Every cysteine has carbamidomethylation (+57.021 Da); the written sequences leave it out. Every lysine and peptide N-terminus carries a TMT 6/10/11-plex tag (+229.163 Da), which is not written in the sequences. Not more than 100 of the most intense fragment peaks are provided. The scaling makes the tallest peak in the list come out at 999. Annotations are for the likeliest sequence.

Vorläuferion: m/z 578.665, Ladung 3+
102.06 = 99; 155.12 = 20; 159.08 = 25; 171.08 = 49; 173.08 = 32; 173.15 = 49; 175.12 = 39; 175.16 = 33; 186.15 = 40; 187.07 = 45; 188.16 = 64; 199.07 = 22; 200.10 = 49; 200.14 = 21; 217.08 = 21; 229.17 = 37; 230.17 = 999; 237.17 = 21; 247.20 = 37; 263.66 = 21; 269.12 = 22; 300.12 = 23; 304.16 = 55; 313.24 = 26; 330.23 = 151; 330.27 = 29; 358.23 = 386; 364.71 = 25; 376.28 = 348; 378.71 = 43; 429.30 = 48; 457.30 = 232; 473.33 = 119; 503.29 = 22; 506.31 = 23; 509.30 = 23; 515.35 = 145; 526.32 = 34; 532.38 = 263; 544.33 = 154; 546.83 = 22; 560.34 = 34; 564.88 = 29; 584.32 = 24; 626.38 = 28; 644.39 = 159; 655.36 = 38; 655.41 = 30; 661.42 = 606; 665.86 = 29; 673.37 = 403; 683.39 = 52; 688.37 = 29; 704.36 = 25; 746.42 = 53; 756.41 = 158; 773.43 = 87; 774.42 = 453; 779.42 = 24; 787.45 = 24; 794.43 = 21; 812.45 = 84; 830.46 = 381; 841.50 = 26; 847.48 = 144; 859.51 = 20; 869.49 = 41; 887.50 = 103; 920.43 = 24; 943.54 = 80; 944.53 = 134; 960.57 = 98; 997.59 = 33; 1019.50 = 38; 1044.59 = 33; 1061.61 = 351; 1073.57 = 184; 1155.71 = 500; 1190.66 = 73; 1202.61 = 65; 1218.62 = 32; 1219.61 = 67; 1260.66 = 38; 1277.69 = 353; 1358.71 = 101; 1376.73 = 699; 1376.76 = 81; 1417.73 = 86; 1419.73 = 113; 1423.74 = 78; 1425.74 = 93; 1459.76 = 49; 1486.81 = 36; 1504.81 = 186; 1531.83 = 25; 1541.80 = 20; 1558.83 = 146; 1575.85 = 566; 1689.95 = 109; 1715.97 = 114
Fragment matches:
immonium E: 102.06
internal GE-CO: 159.08
internal GE: 187.07
internal SE-H2O: 199.07
internal SE: 217.08
cleaved tag: 230.17
a1: 330.23
b1: 358.23
y1: 376.28
a2: 429.30
b2: 457.30
y2-NH3: 515.35
b3-H2O: 526.32
y2: 532.38
b3: 544.33
y3-NH3: 644.39
b4-H2O: 655.36
y3: 661.42
b4: 673.37
a5: 746.42
b5-H2O: 756.41
y4-NH3: 773.43
b5: 774.42
y5-NH3: 830.46
y5: 847.48
a6: 859.51
b6-H2O: 869.49
b6: 887.50
y6-NH3: 943.54
b7: 944.53
y6: 960.57
y7-NH3: 1044.59
y7: 1061.61
b8: 1073.57
y8: 1190.66
b9: 1202.61
y9-NH3: 1260.66
y9: 1277.69
b10: 1358.71
y10: 1376.76
Best match: QVSETLGEERK (high)
Modified residues: only the fixed ones
Elemental formula: C68[13C]8H130N18[15N]2O25
Calculated monoisotopic mass: 1732.9725 Da
Cleavages seen: 10 of 10
Protein: Adenylosuccinate lyase (purB, Q99SX9)
Species: Staphylococcus aureus
Observed mass: 1732.973 Da
Order not shown by the fragments: none

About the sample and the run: Source species: Staphylococcus aureus. Sample details: tmt mix: ticagrelor doses and temperatures (2D thermal proteome profiling). Protease for the digest: trypsin. The spectra were recorded on Q Exactive.